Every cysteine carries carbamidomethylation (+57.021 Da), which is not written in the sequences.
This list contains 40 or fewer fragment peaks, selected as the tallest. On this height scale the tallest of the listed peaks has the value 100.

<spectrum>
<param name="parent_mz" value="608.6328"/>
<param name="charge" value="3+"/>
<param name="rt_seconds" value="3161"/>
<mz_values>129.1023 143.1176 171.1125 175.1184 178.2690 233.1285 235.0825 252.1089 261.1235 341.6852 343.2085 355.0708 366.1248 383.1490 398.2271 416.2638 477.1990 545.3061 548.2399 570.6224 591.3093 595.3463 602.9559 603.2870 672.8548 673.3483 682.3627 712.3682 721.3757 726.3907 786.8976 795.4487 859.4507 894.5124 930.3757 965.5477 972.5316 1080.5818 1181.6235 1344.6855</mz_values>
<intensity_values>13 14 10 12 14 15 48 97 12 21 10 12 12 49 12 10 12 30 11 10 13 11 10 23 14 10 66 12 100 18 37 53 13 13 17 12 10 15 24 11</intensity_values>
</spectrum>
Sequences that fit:
  NHMPYTDAVLHEIQR (0.99)
Molecular formula: C79H122N24O24S
Intensity explained: 84%
Cleavages seen: 13 of 14
Source protein: Cytochrome P450 2C70 (Cyp2c70, Q91W64)
Protein positions: 342-356
Protein's organism: Mus musculus
Order not shown by the fragments: I13-Q14
Ion assignments: [(721.3757, "y12 2+"), (252.1089, "b2"), (682.3627, "y5"), (795.4487, "y6"), (383.1490, "b3"), (235.0825, "b2-NH3"), (786.8976, "y13 2+"), (545.3061, "y4"), (1181.6235, "y10"), (341.6852, "y5 2+"), (930.3757, "b8"), (233.1285, "internal-PY-CO"), (1080.5818, "y9"), (143.1176, "internal-AV-CO"), (672.8548, "y11 2+"), (591.3093, "y10 2+"), (894.5124, "y7"), (712.3682, "y12-H2O 2+"), (175.1184, "y1"), (965.5477, "y8"), (477.1990, "internal-PYTD"), (261.1235, "internal-PY"), (398.2271, "y6 2+"), (366.1248, "b3-NH3"), (1344.6855, "y11"), (602.9559, "precursor-NH3 3+"), (171.1125, "internal-AV"), (570.6224, "y14 3+"), (416.2638, "y3")]

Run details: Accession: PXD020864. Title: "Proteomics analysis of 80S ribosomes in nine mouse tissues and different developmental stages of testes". The sample derives from Mus musculus. Experimental condition: material: liver; time: adult; extract: 80S ribosome (monosome) proteins. Protease for the digest: trypsin. The instrument was Orbitrap Fusion Lumos, and the fragmentation method was HCD.